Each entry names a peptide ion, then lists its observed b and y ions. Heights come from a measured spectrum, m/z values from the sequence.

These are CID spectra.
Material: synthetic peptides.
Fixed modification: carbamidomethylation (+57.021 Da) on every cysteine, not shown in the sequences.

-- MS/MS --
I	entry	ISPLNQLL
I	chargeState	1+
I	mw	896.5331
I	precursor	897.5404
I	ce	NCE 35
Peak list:
487.287 20 (y4)
525.303 20 (b5)
653.362 110 (b6)
697.424 999 (y6)
766.446 370 (b7)
784.456 20 (y7)

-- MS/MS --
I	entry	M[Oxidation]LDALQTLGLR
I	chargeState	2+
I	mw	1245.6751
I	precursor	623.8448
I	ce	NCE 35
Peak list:
261.127 310 (b2)
288.203 110 (y2)
345.224 789 (y3)
376.154 250 (b3)
436.272 40 (y8^2)
447.191 340 (b4)
458.309 280 (y4)
493.785 60 (y9^2)
550.327 30 (y10^2)
559.356 609 (y5)
560.275 609 (b5)
687.415 999 (y6)
688.333 509 (b6)
789.381 130 (b7)
800.499 559 (y7)
871.536 500 (y8)
902.465 330 (b8)
959.487 100 (b9)
986.563 949 (y9)
1072.571 120 (b10)
1099.647 40 (y10)

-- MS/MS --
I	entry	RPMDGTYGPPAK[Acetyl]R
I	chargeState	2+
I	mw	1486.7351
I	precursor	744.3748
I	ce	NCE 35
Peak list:
254.161 20 (b2)
345.224 10 (y2)
385.202 40 (b3)
411.184 20 (b7^2)
416.262 10 (y3)
439.695 10 (b8^2)
466.253 20 (y8^2)
488.221 10 (b9^2)
500.229 709 (b4)
513.314 10 (y4)
536.748 10 (b10^2)
557.250 20 (b5)
610.367 60 (y5)
657.319 20 (b12^2)
658.298 20 (b6)
666.324 40 (y12^2)
667.389 70 (y6)
821.361 50 (b7)
830.452 20 (y7)
878.383 80 (b8)
931.500 10 (y8)
975.435 20 (b9)
988.521 999 (y9)
1103.548 70 (y10)
1143.525 50 (b11)
1234.589 60 (y11)
1313.631 130 (b12)
1331.641 140 (y12)

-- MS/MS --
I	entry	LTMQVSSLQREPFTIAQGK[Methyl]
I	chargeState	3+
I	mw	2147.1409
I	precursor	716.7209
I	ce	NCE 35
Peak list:
215.139 10 (b2)
346.208 10 (y3)
417.246 60 (y4)
438.253 110 (y8^2)
474.238 50 (b4)
530.330 80 (y5)
573.307 190 (b5)
580.825 180 (y10^2)
631.377 90 (y6)
637.332 240 (b11^2)
644.854 340 (y11^2)
660.339 30 (b6)
685.858 50 (b12^2)
701.396 150 (y12^2)
744.912 230 (y13^2)
747.371 10 (b7)
759.393 30 (b13^2)
778.446 50 (y7)
788.428 999 (y14^2)
809.917 30 (b14^2)
837.962 569 (y15^2)
860.455 30 (b8)
866.459 30 (b15^2)
875.499 350 (y8)
901.992 430 (y16^2)
966.006 20 (b17^2)
967.512 609 (y17^2)
988.513 40 (b9)
1004.541 30 (y9)
1018.036 100 (y18^2)
1273.657 50 (b11)

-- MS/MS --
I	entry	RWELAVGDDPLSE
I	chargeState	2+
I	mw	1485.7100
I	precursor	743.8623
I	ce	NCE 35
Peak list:
235.092 70 (y2)
343.188 10 (b2)
445.229 240 (y4)
472.230 60 (b3)
560.256 100 (y5)
570.278 130 (b10^2)
585.314 230 (b4)
626.820 130 (b11^2)
656.352 420 (b5)
670.336 559 (b12^2)
675.283 30 (y6)
732.305 320 (y7)
755.420 999 (b6)
812.441 60 (b7)
831.373 330 (y8)
902.410 130 (y9)
927.468 160 (b8)
1015.494 60 (y10)
1042.495 430 (b9)
1139.548 20 (b10)
1144.537 10 (y11)
1252.632 340 (b11)
1339.664 20 (b12)

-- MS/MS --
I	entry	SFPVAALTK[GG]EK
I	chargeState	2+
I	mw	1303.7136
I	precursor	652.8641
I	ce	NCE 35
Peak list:
235.108 10 (b2)
276.155 10 (y2)
332.160 10 (b3)
431.229 10 (b4)
502.266 20 (b5)
518.293 60 (y3)
535.814 999 (y9^2)
573.303 20 (b6)
609.348 10 (y10^2)
619.341 100 (y4)
686.387 10 (b7)
732.425 70 (y5)
787.435 10 (b8)
803.462 90 (y6)
874.499 110 (y7)
973.568 20 (y8)
1029.573 10 (b9)
1070.620 60 (y9)
1158.615 10 (b10)

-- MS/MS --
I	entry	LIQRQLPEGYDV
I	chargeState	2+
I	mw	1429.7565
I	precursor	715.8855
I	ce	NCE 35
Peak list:
233.113 20 (y2)
355.234 20 (b3)
396.177 20 (y3)
453.198 20 (y4)
489.790 20 (b8^2)
511.335 50 (b4)
518.301 40 (b9^2)
538.772 10 (y9^2)
582.241 60 (y5)
599.833 559 (b10^2)
602.801 80 (y10^2)
639.394 70 (b5)
657.346 609 (b11^2)
659.344 30 (y11^2)
679.293 829 (y6)
752.478 999 (b6)
792.377 80 (y7)
849.531 30 (b7)
920.436 20 (y8)
978.573 130 (b8)
1035.595 50 (b9)
1076.537 60 (y9)
1198.658 80 (b10)
1204.596 20 (y10)

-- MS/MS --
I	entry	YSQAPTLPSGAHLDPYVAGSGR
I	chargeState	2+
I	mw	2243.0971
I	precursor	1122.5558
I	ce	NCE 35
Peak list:
376.194 30 (y4)
447.231 50 (y5)
450.198 20 (b4)
546.299 30 (y6)
547.251 10 (b5)
586.296 10 (y11^2)
648.299 10 (b6)
709.363 10 (y7)
742.368 70 (y15^2)
761.383 80 (b7)
798.910 20 (y16^2)
806.416 999 (y8)
849.910 20 (b16^2)
897.960 310 (y18^2)
899.444 60 (b17^2)
921.442 110 (y9)
933.479 140 (y19^2)
934.963 20 (b18^2)
997.508 20 (y20^2)
1034.526 70 (y10)
1035.500 40 (b21^2)
1041.024 10 (y21^2)
1073.526 40 (b11)
1171.585 100 (y11)
1210.585 50 (b12)
1242.623 30 (y12)
1299.644 40 (y13)
1323.669 100 (b13)
1386.676 30 (y14)
1438.696 490 (b14)
1483.729 549 (y15)
1596.813 30 (y16)
1698.812 20 (b16)
1794.913 70 (y18)
1797.881 30 (b17)
1868.918 20 (b18)

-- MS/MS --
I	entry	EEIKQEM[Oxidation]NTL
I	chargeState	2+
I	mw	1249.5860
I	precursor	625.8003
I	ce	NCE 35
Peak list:
233.150 109 (y2)
259.092 109 (b2)
347.193 87 (y3)
372.177 87 (b3)
494.228 174 (y4)
496.758 43 (y8^2)
500.271 65 (b4)
509.729 43 (b8^2)
560.253 999 (b9^2)
751.329 130 (y6)
757.373 130 (b6)
879.424 456 (y7)
904.408 152 (b7)
992.508 130 (y8)
1018.451 109 (b8)

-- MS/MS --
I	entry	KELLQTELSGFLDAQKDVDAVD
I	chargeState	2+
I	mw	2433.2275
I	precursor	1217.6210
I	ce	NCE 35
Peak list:
484.313 30 (b4)
612.372 40 (b5)
633.273 10 (y6)
696.836 20 (y13^2)
713.419 30 (b6)
737.893 30 (b13^2)
761.368 60 (y7)
773.412 20 (b14^2)
837.441 10 (b15^2)
842.462 80 (b7)
889.426 20 (y8)
901.488 20 (b16^2)
955.546 180 (b8)
959.002 160 (b17^2)
960.463 170 (y9)
975.968 10 (y18^2)
1008.536 180 (b18^2)
1032.510 30 (y19^2)
1042.578 120 (b9)
1066.050 769 (b19^2)
1075.490 100 (y10)
1089.052 30 (y20^2)
1099.599 50 (b10)
1101.568 280 (b20^2)
1151.102 999 (b21^2)
1153.573 140 (y21^2)
1188.574 100 (y11)
1246.668 120 (b11)
1335.643 30 (y12)
1359.752 170 (b12)
1392.664 100 (y13)
1474.779 260 (b13)
1479.696 140 (y14)
1545.816 90 (b14)
1592.780 80 (y15)
1673.875 130 (b15)
1721.823 20 (y16)
1801.969 40 (b16)
1822.870 50 (y17)
1916.996 20 (b17)
1950.929 20 (y18)